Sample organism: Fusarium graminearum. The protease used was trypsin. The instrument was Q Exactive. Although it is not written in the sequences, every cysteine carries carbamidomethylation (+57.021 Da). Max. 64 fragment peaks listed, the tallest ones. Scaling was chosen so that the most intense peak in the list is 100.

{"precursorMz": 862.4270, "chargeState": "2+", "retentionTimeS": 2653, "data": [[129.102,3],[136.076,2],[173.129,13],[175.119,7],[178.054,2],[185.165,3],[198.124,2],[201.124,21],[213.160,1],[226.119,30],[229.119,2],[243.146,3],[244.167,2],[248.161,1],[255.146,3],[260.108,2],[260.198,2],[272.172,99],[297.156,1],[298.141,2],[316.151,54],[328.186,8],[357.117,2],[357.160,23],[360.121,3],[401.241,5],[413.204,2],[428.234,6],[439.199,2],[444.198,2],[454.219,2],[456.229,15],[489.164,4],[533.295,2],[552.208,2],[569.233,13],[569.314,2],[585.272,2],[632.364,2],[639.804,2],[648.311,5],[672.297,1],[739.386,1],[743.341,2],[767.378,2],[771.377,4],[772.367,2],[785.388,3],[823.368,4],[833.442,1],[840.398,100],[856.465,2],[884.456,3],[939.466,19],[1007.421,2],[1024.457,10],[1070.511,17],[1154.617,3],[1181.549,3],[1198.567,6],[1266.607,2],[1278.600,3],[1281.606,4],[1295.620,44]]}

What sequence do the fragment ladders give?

The precursor sits at m/z 862.4270 with charge 2+, so the neutral mass is 1722.839 Da.

y ions, from the C-terminus, starting at water plus a proton (19.018):
y1 175.119: +156.101 = R
y2 272.172: +97.053 = P
y ion 743.341: +471.169 = a gap (residues unknown)
y ion 840.398: +97.057 = P
y ion 939.466: +99.068 = V
y ion 1070.511: +131.045 = M
y ion 1198.567: +128.056 = Q
y ion 1295.620: +97.053 = P
From the end of the y ladder to the whole peptide (MH+): 428.23 = a gap (residues unknown)

b series read N-terminus first; origin at a proton (1.007):
b2 201.124: +200.117 = a gap that could be L/I + S, or T + V
b3 316.151: +115.027 = D
b ion 785.388: +469.237 = a gap (residues unknown)
b ion 884.456: +99.068 = V

From b 316.151, y 1295.620 and the neutral mass: 113.08 = L/I

Together the steps give <gap 200.117>DLPQMVP<gap 471.169>PR, with each open stretch written as its mass. Read L as L or I.

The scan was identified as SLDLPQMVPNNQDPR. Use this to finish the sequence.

The gap of 200.117 is SL, calculated 200.116.
The gap of 471.169 is NNQD, calculated 471.171.
Calculated mass 1722.836 Da; observed 1722.839 Da.

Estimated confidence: 99%
Assignments:
173.129: a_2
175.119: y_1
198.124: internal PQ-CO
201.124: b_2
226.119: internal PQ
229.119: internal LD
255.146: y_2-NH3
260.108: internal QM
272.172: y_2
298.141: b_3-H2O
316.151: b_3
357.160: internal PQM
456.229: internal PQMV
569.233: internal PNNQD
639.804: y_11-NH3 2+
648.311: y_11 2+
743.341: y_6
767.378: b_7-H2O
785.388: b_7
823.368: y_7-NH3
840.398: y_7
856.465: a_8
884.456: b_8
939.466: y_8
1070.511: y_9
1181.549: y_10-NH3
1198.567: y_10
1278.600: y_11-NH3
1295.620: y_11